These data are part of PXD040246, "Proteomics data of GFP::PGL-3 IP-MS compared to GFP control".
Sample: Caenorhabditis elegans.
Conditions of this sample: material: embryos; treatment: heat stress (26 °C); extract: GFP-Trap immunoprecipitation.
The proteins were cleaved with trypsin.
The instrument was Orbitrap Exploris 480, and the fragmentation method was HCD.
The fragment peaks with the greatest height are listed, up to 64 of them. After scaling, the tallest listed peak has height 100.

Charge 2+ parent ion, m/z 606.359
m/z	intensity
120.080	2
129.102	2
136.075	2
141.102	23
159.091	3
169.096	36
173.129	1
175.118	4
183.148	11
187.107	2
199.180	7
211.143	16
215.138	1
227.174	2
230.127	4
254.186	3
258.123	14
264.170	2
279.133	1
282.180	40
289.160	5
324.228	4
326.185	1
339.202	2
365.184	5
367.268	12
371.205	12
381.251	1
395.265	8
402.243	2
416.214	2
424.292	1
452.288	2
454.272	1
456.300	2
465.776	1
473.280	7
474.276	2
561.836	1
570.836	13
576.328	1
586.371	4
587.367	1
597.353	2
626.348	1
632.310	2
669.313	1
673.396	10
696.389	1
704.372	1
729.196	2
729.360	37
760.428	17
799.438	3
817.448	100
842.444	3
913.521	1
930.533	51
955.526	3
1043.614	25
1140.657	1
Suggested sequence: APLIGSSIALGGR (high, 99%)
Calculated mass: 1210.7034 Da | Matched intensity: 78% | Cleavages seen: 11 of 12 | Measured neutral mass: 1210.703 Da | Residues the ladder does not order: none
Assigned peaks:
141.10  a2
169.10  b2
175.12  y1
183.15  internal PL-CO
199.18  internal LI-CO
211.14  internal PL
227.17  internal LI
254.19  a3
264.17  b3-H2O
282.18  b3
289.16  y3
324.23  internal PLI
367.27  a4
381.25  internal PLIG
395.27  b4
402.24  y4
424.29  a5
452.29  b5
473.28  y5
561.84  y12-H2O++
570.84  y12++
597.35  prec-H2O++
626.35  b7
673.40  y7
760.43  y8
799.44  y9-H2O
817.45  y9
930.53  y10
1043.61  y11